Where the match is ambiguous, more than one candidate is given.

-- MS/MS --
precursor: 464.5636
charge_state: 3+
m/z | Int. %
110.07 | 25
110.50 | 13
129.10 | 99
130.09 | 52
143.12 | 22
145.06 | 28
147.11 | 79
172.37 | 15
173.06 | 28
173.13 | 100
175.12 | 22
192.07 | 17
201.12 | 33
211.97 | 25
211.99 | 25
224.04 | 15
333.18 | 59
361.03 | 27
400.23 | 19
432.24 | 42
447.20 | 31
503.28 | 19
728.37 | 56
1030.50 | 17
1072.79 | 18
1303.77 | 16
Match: DGSLRSDSAAVGEK
Probability: 0.90
Molecular formula: C55H94N18O24 | Error: +0.1 ppm | From protein: ATP-dependent helicase/deoxyribonuclease subunit B (addB, P23477) | Position in protein: 1070-1083 | Organism: Bacillus subtilis | Stretches of unproven order: D1-G2, S3-A9, G12-E13
Assigned peaks:
m/z 147.11: y1
m/z 333.18: y3
m/z 432.24: y4
m/z 503.28: y5
m/z 173.06: b2
m/z 129.10: y1-H2O
m/z 130.09: y1-NH3
m/z 145.06: a2

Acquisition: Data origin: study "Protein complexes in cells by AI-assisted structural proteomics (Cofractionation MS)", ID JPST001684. In terms of species, the sample is from Bacillus subtilis subsp. subtilis str. 168. The sample: strain: 168. Protease: trypsin. Instrument: Q Exactive.